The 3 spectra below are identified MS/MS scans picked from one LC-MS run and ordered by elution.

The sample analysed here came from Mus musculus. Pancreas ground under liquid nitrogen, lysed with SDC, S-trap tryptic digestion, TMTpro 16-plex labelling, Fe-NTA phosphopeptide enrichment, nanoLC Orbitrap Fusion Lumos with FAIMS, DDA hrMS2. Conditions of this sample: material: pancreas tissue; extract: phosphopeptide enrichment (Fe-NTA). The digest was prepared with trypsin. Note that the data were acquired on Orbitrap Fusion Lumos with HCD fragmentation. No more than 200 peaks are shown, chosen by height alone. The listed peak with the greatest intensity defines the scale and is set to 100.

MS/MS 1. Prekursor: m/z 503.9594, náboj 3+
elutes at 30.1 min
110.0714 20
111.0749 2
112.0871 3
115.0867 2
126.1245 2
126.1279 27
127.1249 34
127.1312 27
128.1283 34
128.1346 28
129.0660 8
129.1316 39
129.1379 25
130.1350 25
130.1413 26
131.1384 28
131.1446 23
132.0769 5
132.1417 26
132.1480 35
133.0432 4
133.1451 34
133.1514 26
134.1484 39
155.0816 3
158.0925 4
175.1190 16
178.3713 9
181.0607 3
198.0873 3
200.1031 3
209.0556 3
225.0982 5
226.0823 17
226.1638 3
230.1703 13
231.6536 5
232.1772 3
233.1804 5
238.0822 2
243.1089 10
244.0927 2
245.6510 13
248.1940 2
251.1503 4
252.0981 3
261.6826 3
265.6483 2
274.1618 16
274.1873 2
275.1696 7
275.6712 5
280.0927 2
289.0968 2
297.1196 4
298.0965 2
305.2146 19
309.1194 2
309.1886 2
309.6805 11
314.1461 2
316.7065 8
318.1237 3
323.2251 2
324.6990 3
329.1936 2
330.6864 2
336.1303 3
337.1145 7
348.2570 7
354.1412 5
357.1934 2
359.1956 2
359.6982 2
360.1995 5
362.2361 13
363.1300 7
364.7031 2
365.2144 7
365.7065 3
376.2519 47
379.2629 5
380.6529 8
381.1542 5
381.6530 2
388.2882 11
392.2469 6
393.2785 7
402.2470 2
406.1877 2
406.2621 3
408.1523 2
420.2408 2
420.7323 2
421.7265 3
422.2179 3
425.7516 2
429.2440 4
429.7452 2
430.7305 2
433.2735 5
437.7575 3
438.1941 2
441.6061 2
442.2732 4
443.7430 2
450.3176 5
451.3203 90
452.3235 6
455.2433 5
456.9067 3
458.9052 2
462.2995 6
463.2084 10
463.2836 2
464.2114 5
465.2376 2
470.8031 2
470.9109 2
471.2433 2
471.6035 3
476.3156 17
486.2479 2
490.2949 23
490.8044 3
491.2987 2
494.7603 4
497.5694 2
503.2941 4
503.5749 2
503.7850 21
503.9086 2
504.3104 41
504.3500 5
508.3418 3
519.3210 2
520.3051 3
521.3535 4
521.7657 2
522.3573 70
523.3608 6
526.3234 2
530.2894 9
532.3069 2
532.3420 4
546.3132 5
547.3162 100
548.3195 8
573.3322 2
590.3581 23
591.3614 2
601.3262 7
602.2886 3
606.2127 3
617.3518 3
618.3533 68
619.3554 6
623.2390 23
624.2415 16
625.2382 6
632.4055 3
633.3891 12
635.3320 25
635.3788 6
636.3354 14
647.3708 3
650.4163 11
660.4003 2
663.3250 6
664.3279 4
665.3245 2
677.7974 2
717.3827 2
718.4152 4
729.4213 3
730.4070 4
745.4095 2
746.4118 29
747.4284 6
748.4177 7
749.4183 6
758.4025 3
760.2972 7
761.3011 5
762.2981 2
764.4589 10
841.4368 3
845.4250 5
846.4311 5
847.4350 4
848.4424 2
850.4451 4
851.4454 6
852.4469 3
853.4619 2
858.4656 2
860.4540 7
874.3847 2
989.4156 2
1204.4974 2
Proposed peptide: (tmtpro)-GQGAQNQAK(tmtpro) (secure, 99%)
Theoretical neutral mass: 1508.8556 Da | Protein match: Ribosome-binding protein 1 (Rrbp1, Q99PL5) | Position in protein: 201-209 | Observed mass: 1508.856 Da
What each peak is:
126.1245: reporter ion
126.1279: reporter ion
127.1249: reporter ion
127.1312: reporter ion
128.1283: reporter ion
128.1346: reporter ion
129.0660: int GA
129.1316: reporter ion
129.1379: reporter ion
130.1350: reporter ion
130.1413: reporter ion
131.1384: reporter ion
131.1446: reporter ion
132.1417: reporter ion
132.1480: reporter ion
133.1451: reporter ion
133.1514: reporter ion
134.1484: reporter ion
200.1031: int AQ
226.1638: y1 2+
243.1089: int QN
261.6826: y2 2+
305.2146: whole tag
314.1461: int AQN
362.2361: b1
451.3203: y1
452.3235: y1 isotope
462.2995: a2
490.2949: b2
491.2987: b2 isotope
504.3500: y2-H2O
519.3210: a3
522.3573: y2
523.3608: y2 isotope
530.2894: b3-NH3
547.3162: b3
548.3195: b3 isotope
590.3581: a4
591.3614: a4 isotope
601.3262: b4-NH3
618.3533: b4
619.3554: b4 isotope
632.4055: y3-H2O
633.3891: y3-NH3
650.4163: y3
718.4152: a5
746.4118: b5
747.4284: y4-NH3
764.4589: y4
860.4540: b6
Apparently also in the isolation window: (tmtpro)-SQDLHC(cam)GAC(cam)R, charge 3, m/z 503.24; its peaks: y1 175.1190, y3 406.1877, y4 463.2084, b2 520.3051, y5 623.2390, b3 635.3320, b4 748.4177, y6 760.2972

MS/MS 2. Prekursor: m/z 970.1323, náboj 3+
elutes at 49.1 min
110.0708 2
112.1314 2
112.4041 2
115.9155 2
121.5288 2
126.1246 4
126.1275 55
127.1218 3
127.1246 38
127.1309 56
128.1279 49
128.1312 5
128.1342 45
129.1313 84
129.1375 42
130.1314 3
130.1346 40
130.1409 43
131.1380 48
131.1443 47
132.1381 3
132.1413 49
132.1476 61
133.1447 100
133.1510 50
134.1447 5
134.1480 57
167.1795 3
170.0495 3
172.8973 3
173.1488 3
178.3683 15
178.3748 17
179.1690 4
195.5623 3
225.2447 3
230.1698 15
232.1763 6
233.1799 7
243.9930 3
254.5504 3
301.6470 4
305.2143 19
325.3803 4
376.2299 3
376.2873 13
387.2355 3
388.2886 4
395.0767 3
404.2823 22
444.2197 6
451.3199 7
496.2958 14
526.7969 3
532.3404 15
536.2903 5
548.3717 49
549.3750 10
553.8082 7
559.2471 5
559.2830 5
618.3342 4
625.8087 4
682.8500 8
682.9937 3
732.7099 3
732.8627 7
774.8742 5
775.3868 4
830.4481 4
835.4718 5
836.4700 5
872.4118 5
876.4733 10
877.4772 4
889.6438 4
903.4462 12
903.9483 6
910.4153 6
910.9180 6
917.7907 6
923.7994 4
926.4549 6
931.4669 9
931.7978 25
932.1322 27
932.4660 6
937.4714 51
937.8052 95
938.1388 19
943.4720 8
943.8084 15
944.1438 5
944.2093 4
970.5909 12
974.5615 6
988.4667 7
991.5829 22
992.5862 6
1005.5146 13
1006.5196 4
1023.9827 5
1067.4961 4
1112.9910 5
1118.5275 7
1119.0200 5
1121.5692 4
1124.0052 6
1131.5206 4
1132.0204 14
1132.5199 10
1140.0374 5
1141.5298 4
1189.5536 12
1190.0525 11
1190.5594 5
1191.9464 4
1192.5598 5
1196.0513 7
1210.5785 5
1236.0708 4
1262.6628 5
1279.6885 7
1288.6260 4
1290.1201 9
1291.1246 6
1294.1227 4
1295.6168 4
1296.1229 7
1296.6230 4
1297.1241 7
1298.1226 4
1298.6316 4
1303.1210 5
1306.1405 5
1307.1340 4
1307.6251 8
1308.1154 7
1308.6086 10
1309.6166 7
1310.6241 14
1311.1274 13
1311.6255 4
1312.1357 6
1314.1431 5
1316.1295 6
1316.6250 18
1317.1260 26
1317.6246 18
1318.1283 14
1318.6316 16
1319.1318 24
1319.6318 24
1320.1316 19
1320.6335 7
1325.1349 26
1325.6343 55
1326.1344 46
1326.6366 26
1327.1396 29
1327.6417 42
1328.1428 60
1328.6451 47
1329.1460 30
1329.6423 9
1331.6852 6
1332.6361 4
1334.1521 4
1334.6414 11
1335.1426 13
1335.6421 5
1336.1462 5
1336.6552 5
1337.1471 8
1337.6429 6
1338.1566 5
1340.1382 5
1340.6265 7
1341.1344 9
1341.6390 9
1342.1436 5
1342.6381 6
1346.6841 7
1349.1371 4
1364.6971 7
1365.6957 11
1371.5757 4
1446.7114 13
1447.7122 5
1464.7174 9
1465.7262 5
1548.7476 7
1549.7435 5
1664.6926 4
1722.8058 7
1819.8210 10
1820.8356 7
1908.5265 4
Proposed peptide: (tmtpro)-VQSQEETRS(ph)DEEDRASEPK(tmtpro) (secure, 98%)
Theoretical neutral mass: 2907.3744 Da | Protein match: Zinc finger CCCH domain-containing protein 18 (Zc3h18, Q0P678) | Position in protein: 56-74 | Observed mass: 2907.375 Da
What each peak is:
126.1246: reporter ion
126.1275: reporter ion
127.1218: reporter ion
127.1246: reporter ion
127.1309: reporter ion
128.1279: reporter ion
128.1312: reporter ion
128.1342: reporter ion
129.1313: reporter ion
129.1375: reporter ion
130.1314: reporter ion
130.1346: reporter ion
130.1409: reporter ion
131.1380: reporter ion
131.1443: reporter ion
132.1381: reporter ion
132.1413: reporter ion
132.1476: reporter ion
133.1447: reporter ion
133.1510: reporter ion
134.1447: reporter ion
134.1480: reporter ion
305.2143: whole tag
376.2873: a1
404.2823: b1
444.2197: int RASE
451.3199: y1
496.2958: y6 2+
532.3404: b2
548.3717: y2
549.3750: y2 isotope
553.8082: y7 2+
618.3342: y8 2+
682.8500: y9 2+
774.8742: y11-H3PO4 2+
876.4733: b5
877.4772: b5 isotope
903.4462: y13-H3PO4 2+
903.9483: y13-H3PO4 2+ isotope
910.4153: b13-H3PO4 2+
910.9180: b13-H3PO4 2+ isotope
937.4714: prec-H3PO4 3+
937.8052: prec-H3PO4 3+ isotope
938.1388: prec-H3PO4 3+ 2nd isotope
974.5615: y6-NH3
988.4667: b14-H3PO4 2+
991.5829: y6
992.5862: y6 isotope
1005.5146: b6
1006.5196: b6 isotope
1023.9827: b15-H3PO4 2+
1067.4961: b16-H3PO4 2+
1132.0204: b17-H3PO4 2+
1132.5199: b17-H3PO4 2+ isotope
1140.0374: y17-H3PO4 2+
1262.6628: b8
1331.6852: b9-H3PO4
1346.6841: y9-H2O
1364.6971: y9
1365.6957: y9 isotope
1446.7114: b10-H3PO4
1447.7122: b10-H3PO4 isotope
1548.7476: y11-H3PO4
1549.7435: y11-H3PO4 isotope
1819.8210: b13-H3PO4
1820.8356: b13-H3PO4 isotope

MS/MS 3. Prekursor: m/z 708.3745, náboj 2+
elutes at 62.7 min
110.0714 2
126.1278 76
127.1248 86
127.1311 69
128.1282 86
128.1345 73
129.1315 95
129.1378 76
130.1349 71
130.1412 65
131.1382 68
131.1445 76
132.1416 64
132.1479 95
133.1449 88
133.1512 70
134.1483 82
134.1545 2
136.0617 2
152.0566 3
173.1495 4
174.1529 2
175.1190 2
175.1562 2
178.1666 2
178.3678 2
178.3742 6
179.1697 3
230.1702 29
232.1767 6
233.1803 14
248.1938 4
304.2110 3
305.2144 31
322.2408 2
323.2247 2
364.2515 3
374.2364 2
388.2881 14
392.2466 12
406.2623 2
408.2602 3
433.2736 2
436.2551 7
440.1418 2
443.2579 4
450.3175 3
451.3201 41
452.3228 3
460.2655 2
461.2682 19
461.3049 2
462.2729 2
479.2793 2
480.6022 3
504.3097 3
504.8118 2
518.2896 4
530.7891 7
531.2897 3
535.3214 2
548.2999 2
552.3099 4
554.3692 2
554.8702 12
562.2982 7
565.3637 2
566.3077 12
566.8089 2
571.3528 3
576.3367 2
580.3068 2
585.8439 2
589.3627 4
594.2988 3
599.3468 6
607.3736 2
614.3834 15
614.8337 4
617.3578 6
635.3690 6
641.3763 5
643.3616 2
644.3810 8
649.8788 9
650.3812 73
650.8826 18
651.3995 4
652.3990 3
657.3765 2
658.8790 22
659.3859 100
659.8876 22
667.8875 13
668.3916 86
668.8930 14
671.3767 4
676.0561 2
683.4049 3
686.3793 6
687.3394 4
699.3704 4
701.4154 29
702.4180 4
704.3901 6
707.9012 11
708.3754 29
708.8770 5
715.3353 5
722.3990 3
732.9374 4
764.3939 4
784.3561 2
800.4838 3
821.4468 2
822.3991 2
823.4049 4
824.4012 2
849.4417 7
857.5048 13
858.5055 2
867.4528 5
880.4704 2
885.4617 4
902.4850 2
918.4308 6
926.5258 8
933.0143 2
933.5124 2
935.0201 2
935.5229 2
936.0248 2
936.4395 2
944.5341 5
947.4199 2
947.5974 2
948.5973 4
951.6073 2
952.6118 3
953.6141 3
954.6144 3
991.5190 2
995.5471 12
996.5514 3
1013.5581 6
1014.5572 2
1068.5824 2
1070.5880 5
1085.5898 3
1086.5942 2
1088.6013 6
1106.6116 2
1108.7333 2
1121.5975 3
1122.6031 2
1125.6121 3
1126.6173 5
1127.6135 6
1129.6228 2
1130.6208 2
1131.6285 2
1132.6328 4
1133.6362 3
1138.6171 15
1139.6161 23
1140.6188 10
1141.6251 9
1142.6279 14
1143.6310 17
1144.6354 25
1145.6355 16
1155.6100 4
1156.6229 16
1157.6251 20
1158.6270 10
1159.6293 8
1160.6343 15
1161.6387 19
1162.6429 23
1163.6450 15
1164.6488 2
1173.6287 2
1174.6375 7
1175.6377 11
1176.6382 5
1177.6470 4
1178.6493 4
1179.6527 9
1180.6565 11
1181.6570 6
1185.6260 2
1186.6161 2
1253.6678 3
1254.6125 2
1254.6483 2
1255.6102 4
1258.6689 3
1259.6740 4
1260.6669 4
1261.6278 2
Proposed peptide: (tmtpro)-SS(ph)GVSYK(tmtpro) (probable, 95%)
Theoretical neutral mass: 1414.7354 Da | Protein match: Cation-independent mannose-6-phosphate receptor (Igf2r, Q07113) | Position in protein: 2336-2342 | Observed mass: 1414.734 Da
What each peak is:
126.1278: reporter ion
127.1248: reporter ion
127.1311: reporter ion
128.1282: reporter ion
128.1345: reporter ion
129.1315: reporter ion
129.1378: reporter ion
130.1349: reporter ion
130.1412: reporter ion
131.1382: reporter ion
131.1445: reporter ion
132.1416: reporter ion
132.1479: reporter ion
133.1449: reporter ion
133.1512: reporter ion
134.1483: reporter ion
134.1545: reporter ion
305.2144: whole tag
364.2515: a1
392.2466: b1
451.3201: y1
452.3228: y1 isotope
461.2682: b2-H3PO4
462.2729: b2-H3PO4 isotope
518.2896: b3-H3PO4
614.3834: y2
617.3578: b4-H3PO4
659.3859: prec-H3PO4 2+
659.8876: prec-H3PO4 2+ isotope
683.4049: y3-H2O
687.3394: a4
699.3704: prec-H2O 2+
701.4154: y3
702.4180: y3 isotope
704.3901: b5-H3PO4
708.3754: prec 2+
708.8770: prec 2+ isotope
715.3353: b4
784.3561: b5-H2O
800.4838: y4
857.5048: y5
858.5055: y5 isotope
867.4528: b6-H3PO4
926.5258: y6-H3PO4
947.4199: b6-H2O